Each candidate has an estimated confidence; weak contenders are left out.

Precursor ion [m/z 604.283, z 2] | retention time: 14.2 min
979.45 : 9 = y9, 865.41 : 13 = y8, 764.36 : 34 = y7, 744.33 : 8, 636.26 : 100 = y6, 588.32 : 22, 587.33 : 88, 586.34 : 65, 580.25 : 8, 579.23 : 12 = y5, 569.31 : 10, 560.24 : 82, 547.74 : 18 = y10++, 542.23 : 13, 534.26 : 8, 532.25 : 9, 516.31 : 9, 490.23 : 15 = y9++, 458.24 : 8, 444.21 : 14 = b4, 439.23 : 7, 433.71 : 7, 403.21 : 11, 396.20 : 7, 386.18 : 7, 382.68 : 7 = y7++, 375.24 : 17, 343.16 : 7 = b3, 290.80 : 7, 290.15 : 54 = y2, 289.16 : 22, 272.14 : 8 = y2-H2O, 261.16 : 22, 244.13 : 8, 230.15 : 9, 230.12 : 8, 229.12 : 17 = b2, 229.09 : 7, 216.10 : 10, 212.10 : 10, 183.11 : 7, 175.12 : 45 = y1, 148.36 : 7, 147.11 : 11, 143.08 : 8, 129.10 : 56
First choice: LDNTKGSSDDR (near certain, 99%)
Elemental formula: C46H78N16O22; Theoretical neutral mass: 1206.5477 Da; Backbone bonds with an ion: 8 of 10; Neutral mass: 1206.551 Da

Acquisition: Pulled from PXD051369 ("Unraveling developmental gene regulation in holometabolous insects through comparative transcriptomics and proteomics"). Origin (species): Bombyx mori. Sample conditions: material: whole animal; time: egg, freshly laid (white); stage: egg. Proteins were subjected to digestion with trypsin. MS instrument: Orbitrap Exploris 480 | fragmentation: HCD.